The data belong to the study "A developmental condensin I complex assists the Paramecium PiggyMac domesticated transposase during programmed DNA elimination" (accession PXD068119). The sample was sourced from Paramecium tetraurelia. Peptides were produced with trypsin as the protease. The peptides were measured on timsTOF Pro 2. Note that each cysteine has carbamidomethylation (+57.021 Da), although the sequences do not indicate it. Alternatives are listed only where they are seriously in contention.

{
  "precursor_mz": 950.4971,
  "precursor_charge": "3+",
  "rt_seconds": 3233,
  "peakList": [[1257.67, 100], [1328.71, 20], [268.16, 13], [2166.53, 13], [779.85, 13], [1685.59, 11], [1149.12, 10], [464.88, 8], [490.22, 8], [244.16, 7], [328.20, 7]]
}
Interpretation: TTDATPAPAPVTTTPVAPTTSTPVAASTPK (confidence 0.60)
Neutral mass: 2848.469 Da
Assigned peaks: y2 (244.16) | int(APV) (268.16) | b5 (490.22) | y13 (1257.67) | y14 (1328.71)